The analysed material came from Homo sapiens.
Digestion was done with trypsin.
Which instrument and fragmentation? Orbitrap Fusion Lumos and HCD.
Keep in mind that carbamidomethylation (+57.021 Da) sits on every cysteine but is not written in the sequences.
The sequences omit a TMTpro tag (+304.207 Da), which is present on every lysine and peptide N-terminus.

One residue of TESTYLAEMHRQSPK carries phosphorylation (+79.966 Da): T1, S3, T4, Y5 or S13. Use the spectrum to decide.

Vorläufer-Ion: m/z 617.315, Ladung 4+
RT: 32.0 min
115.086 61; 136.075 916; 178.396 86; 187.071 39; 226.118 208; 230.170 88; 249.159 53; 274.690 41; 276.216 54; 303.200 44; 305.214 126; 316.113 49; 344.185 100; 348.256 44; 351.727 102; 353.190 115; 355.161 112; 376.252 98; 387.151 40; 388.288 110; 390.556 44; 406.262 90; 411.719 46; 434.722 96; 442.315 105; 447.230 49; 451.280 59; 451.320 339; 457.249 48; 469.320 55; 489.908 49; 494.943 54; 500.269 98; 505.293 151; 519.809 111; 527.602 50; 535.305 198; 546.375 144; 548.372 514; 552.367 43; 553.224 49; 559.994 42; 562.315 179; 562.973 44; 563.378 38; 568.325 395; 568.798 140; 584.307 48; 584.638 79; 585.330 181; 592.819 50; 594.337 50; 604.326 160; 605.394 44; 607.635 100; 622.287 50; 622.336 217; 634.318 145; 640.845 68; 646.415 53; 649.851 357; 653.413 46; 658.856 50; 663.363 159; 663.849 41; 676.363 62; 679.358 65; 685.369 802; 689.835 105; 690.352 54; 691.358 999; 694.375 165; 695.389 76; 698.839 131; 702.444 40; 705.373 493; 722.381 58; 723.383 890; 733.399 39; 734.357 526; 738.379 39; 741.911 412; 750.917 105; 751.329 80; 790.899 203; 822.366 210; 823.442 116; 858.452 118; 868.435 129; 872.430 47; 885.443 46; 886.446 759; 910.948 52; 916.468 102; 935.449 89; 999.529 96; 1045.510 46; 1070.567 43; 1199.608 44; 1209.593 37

The modification is located at S13, i.e. TESTYLAEMHRQS(+79.97)PK. A fit to b10 2+ at 734.357, y10 2+ at 790.899 and b5 at 886.446 is obtained with S13 and not with Y5. When tested against b4 at 723.383, b10 2+ at 734.357 and b5 at 886.446, the placement at S13 holds and the placement at T4 does not. ion(s): b4 at 723.383, b10 2+ at 734.357 and b5 at 886.446 | fits: S13 | does not fit: S3.

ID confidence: 99%
Peak annotations: 136.075 imm. Y, 274.690 y2 2+, 305.214 tag ion, 406.262 b1, 451.280 y5-H3PO4 2+, 451.320 y1, 489.908 y9 3+, 500.269 y5 2+, 519.809 y6-H3PO4 2+, 527.602 y10 3+, 535.305 b2, 548.372 y2, 568.798 y6 2+, 585.330 y7-H3PO4 2+, 592.819 parent-H3PO4 4+, 594.337 a3, 604.326 b3-H2O, 622.336 b3, 634.318 y7 2+, 649.851 y8-H3PO4 2+, 685.369 y9-H3PO4 2+, 689.835 y8-H2O 2+, 695.389 a4, 698.839 y8 2+, 705.373 b4-H2O, 723.383 b4, 734.357 b10 2+, 741.911 y10-H3PO4 2+, 790.899 y10 2+, 823.442 y11-H3PO4 2+, 858.452 a5, 868.435 b5-H2O, 872.430 y11 2+, 886.446 b5, 910.948 b13-H3PO4 2+, 999.529 b6, 1070.567 b7, 1199.608 b8